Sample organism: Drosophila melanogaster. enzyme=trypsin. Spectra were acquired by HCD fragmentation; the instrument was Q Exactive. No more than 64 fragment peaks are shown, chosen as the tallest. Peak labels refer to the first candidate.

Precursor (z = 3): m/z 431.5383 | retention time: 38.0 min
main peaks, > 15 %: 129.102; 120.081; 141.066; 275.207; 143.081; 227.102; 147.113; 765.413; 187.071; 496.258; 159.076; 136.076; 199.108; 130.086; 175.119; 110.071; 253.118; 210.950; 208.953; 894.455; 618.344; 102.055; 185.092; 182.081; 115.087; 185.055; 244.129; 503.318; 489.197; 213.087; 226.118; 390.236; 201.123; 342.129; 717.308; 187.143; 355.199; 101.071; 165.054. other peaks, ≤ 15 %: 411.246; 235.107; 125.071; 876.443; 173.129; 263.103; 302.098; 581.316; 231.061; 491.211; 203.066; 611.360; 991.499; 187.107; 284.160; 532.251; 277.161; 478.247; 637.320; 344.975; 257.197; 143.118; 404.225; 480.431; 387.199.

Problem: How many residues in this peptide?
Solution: 11 residues long.

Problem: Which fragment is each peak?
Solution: Imm-E = 102.055; Imm-F = 120.081; y1-18 = 129.102; y1-17 = 130.086; y1 = 147.113; a2 = 159.076; b2 = 187.071; y3-17^2 = 187.107; y2-18 = 257.197; y2 = 275.207; b3 = 302.098; int DPE = 342.129; y3 = 390.236; int DPEF = 489.197; int FDLD = 491.211; y8^2 = 496.258; y4 = 503.318; y5 = 618.344; int PEFDLD = 717.308; y6 = 765.413; y7-18 = 876.443; y7 = 894.455; y8 = 991.499

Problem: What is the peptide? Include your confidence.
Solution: ADDPEFDLDKK
Conf.: 0.99

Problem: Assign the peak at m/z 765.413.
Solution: Assignment for m/z 765.413: y6, i.e. the last 6 residues (FDLDKK), charge 1+.

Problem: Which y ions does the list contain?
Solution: y1, y2, y3, y4, y5, y6, y7 and y8.